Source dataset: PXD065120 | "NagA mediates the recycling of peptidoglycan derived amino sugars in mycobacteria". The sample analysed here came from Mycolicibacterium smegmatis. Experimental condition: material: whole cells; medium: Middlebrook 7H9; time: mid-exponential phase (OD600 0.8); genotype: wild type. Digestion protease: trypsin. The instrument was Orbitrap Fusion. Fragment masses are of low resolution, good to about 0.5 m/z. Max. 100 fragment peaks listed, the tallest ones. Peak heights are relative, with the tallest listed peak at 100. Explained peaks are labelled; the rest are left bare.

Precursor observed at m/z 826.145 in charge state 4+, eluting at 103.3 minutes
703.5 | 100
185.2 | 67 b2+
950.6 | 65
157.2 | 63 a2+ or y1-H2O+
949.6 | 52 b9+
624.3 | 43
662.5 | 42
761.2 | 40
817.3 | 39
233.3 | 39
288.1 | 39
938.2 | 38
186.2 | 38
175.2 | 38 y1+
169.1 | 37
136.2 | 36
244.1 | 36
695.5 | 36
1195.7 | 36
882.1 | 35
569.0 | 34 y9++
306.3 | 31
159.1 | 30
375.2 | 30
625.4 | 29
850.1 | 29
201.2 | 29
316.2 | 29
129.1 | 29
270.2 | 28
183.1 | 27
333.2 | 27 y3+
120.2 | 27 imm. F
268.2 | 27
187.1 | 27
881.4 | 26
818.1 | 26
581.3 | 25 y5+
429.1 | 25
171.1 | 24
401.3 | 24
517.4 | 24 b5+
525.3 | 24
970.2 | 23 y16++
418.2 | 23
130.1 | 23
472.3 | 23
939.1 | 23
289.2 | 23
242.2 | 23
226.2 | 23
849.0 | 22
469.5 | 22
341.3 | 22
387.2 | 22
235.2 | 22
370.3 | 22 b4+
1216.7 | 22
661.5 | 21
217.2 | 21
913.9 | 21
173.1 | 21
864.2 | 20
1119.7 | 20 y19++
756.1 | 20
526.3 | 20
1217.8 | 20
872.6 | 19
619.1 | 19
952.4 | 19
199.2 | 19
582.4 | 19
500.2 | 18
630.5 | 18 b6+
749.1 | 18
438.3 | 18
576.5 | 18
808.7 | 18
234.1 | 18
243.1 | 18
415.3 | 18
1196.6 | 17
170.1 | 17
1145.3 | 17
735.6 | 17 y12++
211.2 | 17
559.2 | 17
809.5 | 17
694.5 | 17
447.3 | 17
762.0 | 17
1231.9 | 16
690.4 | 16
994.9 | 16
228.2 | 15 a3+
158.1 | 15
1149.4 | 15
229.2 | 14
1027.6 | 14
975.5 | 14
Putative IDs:
#1 ALANFLFGDDDALIQIDM(+15.99)GEFHDRFTASR (confident)
Mods: oxidation on M18; Calculated mass: 3300.5510 Da; Matched intensity: 18%; Bond coverage: 12 of 28; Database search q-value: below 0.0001; Species: Mycolicibacterium smegmatis; Stretches of unproven order: A1-L2, A3-N4, F7-D9, D11-L13, I14-D17, M18-E20, F21-R24, F25-T26, A27-S28